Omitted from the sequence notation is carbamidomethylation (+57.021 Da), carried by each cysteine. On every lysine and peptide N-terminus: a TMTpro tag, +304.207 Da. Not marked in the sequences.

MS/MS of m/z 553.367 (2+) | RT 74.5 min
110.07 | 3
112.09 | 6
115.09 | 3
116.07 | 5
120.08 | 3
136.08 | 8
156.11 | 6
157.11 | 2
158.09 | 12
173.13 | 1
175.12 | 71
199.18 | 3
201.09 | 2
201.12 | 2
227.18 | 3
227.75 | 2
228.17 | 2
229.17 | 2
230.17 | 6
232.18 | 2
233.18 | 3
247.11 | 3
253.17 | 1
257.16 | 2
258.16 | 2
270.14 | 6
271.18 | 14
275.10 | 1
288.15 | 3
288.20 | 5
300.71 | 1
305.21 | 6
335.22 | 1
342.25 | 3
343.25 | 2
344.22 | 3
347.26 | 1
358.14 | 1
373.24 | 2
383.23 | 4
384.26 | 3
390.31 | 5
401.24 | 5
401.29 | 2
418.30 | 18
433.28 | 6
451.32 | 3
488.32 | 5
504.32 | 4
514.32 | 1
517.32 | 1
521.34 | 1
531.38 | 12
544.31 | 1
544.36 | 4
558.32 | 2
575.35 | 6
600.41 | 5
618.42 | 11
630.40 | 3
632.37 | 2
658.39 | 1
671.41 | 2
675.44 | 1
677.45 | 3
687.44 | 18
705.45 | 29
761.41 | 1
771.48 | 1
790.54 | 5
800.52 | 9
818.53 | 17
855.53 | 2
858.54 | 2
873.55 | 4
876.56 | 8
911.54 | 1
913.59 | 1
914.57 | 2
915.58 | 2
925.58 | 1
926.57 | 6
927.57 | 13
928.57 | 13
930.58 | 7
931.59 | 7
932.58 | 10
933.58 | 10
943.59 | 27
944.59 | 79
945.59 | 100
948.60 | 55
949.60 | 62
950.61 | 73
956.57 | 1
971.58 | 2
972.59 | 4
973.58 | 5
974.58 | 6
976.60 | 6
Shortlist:
1. LISSLLR (0.45)
2. LLSSLLR (0.45)
Interpreted peaks (first sequence): 112.09 immonium R-NH3, 157.11 y1-H2O, 158.09 y1-NH3, 175.12 y1, 270.14 internal-ISS-H2O, 271.18 y2-NH3, 288.15 internal-ISS, 288.20 y2, 305.21 intact tag, 384.26 y3-NH3, 390.31 a1, 401.24 internal-ISSL, 401.29 y3, 418.30 b1, 488.32 y4, 531.38 b2, 544.36 prec-H2O++, 558.32 y5-NH3, 575.35 y5, 600.41 b3-H2O, 618.42 b3, 671.41 y6-NH3, 677.45 a4, 687.44 b4-H2O, 705.45 b4, 790.54 a5, 800.52 b5-H2O, 818.53 b5

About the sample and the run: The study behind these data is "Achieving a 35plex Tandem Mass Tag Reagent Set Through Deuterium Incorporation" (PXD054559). Origin (species): Homo sapiens. Sample details: material: cells. Proteins were digested with trypsin. Peptide fragmentation: HCD.